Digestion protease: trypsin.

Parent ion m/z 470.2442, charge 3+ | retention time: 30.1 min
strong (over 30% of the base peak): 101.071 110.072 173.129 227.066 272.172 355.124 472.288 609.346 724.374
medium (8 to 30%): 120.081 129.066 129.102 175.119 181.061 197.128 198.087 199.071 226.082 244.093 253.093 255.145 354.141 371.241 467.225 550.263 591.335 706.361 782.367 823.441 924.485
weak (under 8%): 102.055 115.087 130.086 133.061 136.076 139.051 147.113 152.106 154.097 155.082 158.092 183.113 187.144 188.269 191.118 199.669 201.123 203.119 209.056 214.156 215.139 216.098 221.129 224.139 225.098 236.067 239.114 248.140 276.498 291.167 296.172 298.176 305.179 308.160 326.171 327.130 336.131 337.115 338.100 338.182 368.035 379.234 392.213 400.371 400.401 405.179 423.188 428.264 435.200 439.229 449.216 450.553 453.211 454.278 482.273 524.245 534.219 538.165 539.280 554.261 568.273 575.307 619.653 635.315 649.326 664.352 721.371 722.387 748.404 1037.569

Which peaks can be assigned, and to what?
101.071 [a1], 110.072 [immonium H], 158.092 [y1-NH3], 173.129 [int TV-CO], 175.119 [y1], 183.113 [int TV-H2O], 187.144 [int LT-CO], 197.128 [int VP], 201.123 [int TV], 215.139 [int LT], 216.098 [a2], 225.098 [int DH-CO], 226.082 [b2-H2O], 227.066 [b2-NH3], 239.114 [int HT], 244.093 [b2], 253.093 [int DH], 255.145 [y2-NH3], 272.172 [y2], 296.172 [y5-H2O²⁺], 298.176 [int TVP], 305.179 [y5²⁺], 338.182 [int HTV], 354.141 [b3-H2O], 355.124 [b3-NH3], 371.241 [y3], 453.211 [int TVDH], 454.278 [y4-H2O], 467.225 [b4-H2O], 472.288 [y4], 568.273 [b5-H2O], 591.335 [y5-H2O], 609.346 [y5], 706.361 [y6-H2O], 724.374 [y6], 782.367 [b7-H2O], 823.441 [y7], 924.485 [y8], 1037.569 [y9]

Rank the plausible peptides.
1. QDQLTVDHTVPR (almost certain)

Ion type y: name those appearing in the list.
y1, y2, y3, y4, y5, y6, y7, y8 and y9.

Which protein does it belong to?
Rna-binding ras-gap sh3 binding protein related (A0A3Q0KDZ3), residues 212 to 223; the same sequence is also encoded elsewhere (other genes: 1).